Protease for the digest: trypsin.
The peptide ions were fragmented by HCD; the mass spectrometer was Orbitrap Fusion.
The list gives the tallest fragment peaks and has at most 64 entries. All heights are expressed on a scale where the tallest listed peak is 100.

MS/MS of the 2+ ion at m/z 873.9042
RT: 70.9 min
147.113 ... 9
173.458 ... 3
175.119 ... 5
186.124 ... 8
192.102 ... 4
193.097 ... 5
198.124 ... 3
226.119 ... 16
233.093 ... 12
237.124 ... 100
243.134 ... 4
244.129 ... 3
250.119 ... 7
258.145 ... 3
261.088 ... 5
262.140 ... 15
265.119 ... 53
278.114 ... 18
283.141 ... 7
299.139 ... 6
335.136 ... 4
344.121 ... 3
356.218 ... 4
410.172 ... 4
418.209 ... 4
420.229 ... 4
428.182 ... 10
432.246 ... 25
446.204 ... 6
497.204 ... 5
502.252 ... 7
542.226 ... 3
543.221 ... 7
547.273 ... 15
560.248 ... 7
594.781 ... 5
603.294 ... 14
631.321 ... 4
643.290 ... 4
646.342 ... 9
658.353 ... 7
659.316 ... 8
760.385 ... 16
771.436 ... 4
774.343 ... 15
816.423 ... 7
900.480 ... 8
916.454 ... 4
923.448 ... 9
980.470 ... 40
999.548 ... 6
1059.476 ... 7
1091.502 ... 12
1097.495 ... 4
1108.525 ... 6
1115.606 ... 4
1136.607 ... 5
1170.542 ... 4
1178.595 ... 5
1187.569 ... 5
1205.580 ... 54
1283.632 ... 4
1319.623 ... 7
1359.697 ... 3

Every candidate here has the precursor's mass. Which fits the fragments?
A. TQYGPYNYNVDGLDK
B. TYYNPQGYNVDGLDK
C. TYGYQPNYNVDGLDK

TYYNPQGYNVDGLDK, choice B. Count of matched b and y ions: 7 for A, 15 for B and 8 for C.

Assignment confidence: near certain
Fragment matches: 147.113 [y1 +K] | 262.140 [y2 +D] | 432.246 [y4 +GL] | 547.273 [y5 +D] | 646.342 [y6 +V] | 760.385 [y7 +N] | 923.448 [y8 +Y] | 980.470 [y9 +G] | 1108.525 [y10 +Q] | 1205.580 [y11 +P] | 603.294 [y11++] | 1319.623 [y12 +N] | 265.119 [b2 +TY] | 428.182 [b3 +Y] | 542.226 [b4 +N] | 244.129 [y2-H2O] | 1091.502 [y10-NH3] | 1187.569 [y11-H2O] | 594.781 [y11-NH3++] | 410.172 [b3-H2O] | 237.124 [a2] | 198.124 [PQ-CO internal] | 226.119 [PQ internal] | 250.119 [YN-CO internal] | 278.114 [YN internal] | 283.141 [PQG internal] | 335.136 [GYN internal] | 446.204 [PQGY internal] | 560.248 [PQGYN internal] | 659.316 [PQGYNV internal]